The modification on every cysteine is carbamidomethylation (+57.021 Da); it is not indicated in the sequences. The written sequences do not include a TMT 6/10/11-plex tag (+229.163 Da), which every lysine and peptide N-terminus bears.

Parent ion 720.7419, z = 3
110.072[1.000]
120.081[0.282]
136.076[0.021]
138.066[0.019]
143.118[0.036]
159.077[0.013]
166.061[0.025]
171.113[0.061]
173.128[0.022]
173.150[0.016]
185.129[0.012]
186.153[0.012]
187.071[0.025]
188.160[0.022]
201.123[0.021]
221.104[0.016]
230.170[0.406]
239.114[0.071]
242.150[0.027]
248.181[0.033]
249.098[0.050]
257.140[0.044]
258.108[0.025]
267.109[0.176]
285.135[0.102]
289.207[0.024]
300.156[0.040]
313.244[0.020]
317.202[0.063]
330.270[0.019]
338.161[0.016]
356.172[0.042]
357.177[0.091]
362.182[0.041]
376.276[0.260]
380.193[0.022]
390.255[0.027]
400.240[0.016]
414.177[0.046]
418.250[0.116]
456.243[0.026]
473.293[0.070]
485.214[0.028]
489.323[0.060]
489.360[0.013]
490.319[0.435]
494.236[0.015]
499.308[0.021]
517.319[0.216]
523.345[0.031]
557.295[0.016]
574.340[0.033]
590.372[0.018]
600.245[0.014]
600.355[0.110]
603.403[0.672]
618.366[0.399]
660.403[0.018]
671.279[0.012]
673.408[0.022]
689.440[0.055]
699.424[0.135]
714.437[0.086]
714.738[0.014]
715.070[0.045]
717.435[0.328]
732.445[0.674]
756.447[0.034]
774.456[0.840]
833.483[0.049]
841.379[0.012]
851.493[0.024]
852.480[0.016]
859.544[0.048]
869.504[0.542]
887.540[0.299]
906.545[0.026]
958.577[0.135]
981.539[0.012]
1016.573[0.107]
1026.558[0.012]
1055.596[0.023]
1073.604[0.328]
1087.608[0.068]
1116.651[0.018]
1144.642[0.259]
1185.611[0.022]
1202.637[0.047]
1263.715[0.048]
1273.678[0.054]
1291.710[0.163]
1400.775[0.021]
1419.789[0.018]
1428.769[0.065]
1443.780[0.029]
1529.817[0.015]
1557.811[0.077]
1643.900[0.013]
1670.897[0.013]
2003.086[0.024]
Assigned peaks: 110.072 [imm. H], 120.081 [imm. F], 143.118 [internal-GL-CO], 159.077 [internal-AD-CO], 171.113 [internal-GL], 173.128 [internal-TV-CO], 185.129 [internal-LA], 187.071 [internal-AD], 201.123 [internal-TV], 230.170 [intact tag], 239.114 [internal-HE-CO], 242.150 [internal-GLA], 249.098 [internal-HE-H2O], 257.140 [internal-FH-CO], 258.108 [internal-ADA], 267.109 [internal-HE], 285.135 [internal-FH], 289.207 [a1+], 300.156 [internal-LAD], 317.202 [b1+], 356.172 [internal-AFH], 357.177 [internal-ELN], 362.182 [internal-HEL-H2O], 376.276 [y1+], 380.193 [internal-HEL], 390.255 [a2+], 400.240 [b2-H2O+], 414.177 [internal-FHE], 418.250 [b2+], 473.293 [y2-NH3+], 485.214 [internal-AFHE], 489.323 [a3+], 490.319 [y2+], 494.236 [internal-HELN], 499.308 [b3-H2O+], 517.319 [b3+], 590.372 [a4+], 600.355 [b4-H2O+], 603.403 [y3+], 618.366 [b4+], 689.440 [a5+], 699.424 [b5-H2O+], 714.437 [y4-H2O+], 714.738 [prec-H2O+++], 715.070 [prec-NH3+++], 717.435 [b5+], 732.445 [y4+], 756.447 [b6-H2O+], 774.456 [b6+], 851.493 [y5-H2O+], 852.480 [y5-NH3+], 859.544 [a7+], 869.504 [y5+], 887.540 [b7+], 958.577 [b8+], 1016.573 [y6+], 1055.596 [b9-H2O+], 1073.604 [b9+], 1087.608 [y7+], 1116.651 [a10+], 1144.642 [b10+], 1185.611 [y8-NH3+], 1202.637 [y8+], 1263.715 [a11+], 1273.678 [y9+], 1291.710 [b11+], 1400.775 [a12+], 1428.769 [b12+], 1443.780 [y11+], 1529.817 [a13+], 1557.811 [b13+], 1643.900 [y13+], 1670.897 [b14+]
Shortlist: {"STVTVGLADAFHELNK": "almost certain"}
Modifications: only the fixed ones
Calculated monoisotopic mass: 2159.1992 Da
Error: +2.2 ppm
Explained intensity: 95%
Cleavages seen: 15 of 15
Species: Staphylococcus aureus
Precursor neutral mass: 2159.204 Da

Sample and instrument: Sample species: Staphylococcus aureus. Experimental condition: tmt mix: ticagrelor doses and temperatures (2D thermal proteome profiling). The proteins had been digested by trypsin. The instrument was Q Exactive.